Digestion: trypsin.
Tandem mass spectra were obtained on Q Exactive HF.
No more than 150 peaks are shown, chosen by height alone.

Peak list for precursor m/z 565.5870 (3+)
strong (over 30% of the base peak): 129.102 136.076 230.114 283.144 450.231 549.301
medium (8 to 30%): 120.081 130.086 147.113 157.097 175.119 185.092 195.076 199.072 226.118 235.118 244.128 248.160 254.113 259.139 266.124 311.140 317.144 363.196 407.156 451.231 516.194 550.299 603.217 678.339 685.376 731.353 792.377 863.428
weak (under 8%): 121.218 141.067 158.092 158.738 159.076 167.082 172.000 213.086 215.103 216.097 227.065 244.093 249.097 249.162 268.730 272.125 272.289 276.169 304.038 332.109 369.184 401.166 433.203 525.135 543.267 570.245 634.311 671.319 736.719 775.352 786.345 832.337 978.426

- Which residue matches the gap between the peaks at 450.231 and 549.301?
  The gap amounts to 99.070; the matching residue is valine (V) at residue mass 99.068.

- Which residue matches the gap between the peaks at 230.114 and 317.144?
  The spacing of 87.030 matches serine (S), whose residue mass is 87.032.

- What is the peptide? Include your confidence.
  TQSPSSEDANEVSSTR (0.99)

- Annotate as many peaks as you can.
  175.119 -> y1, 276.169 -> y2, 363.196 -> y3, 450.231 -> y4, 549.301 -> y5, 678.339 -> y6, 792.377 -> y7, 863.428 -> y8, 230.114 -> b2, 317.144 -> b3, 832.337 -> b8, 158.092 -> y1-17, 259.139 -> y2-17, 433.203 -> y4-17, 775.352 -> y7-17, 213.086 -> b2-17, 570.245 -> b6-18, 157.097 -> int(SP-28), 167.082 -> int(SP-18), 185.092 -> int(SP), 216.097 -> int(QS), 244.093 -> int(NE), 254.113 -> int(SPS-18), 272.125 -> int(SPS), 332.109 -> int(SED), 401.166 -> int(PSSE), 516.194 -> int(PSSED), 451.231 -> y4 isotope

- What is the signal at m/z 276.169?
  m/z 276.169 is y2: the last 2 residues (TR), charge 1+.

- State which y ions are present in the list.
  y1, y2, y3, y4, y5, y6, y7 and y8.